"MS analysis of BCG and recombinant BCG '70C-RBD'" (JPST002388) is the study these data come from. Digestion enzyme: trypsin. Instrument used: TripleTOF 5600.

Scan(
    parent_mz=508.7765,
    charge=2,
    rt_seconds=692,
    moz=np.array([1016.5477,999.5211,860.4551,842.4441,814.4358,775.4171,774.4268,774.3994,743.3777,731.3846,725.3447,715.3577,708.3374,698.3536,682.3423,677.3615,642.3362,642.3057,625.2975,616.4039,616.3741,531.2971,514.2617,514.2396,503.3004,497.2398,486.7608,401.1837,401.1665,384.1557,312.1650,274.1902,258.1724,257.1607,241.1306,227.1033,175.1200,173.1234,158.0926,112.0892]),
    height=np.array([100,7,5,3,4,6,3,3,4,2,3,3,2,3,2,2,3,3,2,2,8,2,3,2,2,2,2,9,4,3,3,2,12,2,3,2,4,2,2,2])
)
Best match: REDLQTVR [almost certain, 99%]
Elemental formula: C41H73N15O15 | Theoretical neutral mass: 1015.5411 Da | Error: -2.6 ppm | Explained intensity: 24% | Bond coverage: 6 of 7 | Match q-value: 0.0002 | Measured neutral mass: 1015.538 Da
Marked peaks: y1 = 175.1200, y2 = 274.1902, y4 = 503.3004, y5 = 616.3741, y7 = 860.4551, b3 = 401.1837, b4 = 514.2617, b5 = 642.3362, b6 = 743.3777, b7 = 842.4441, y1-NH3 = 158.0926, y2-NH3 = 257.1607, b3-NH3 = 384.1557, b4-NH3 = 497.2398, b5-NH3 = 625.2975, Imm-R-NH3 = 112.0892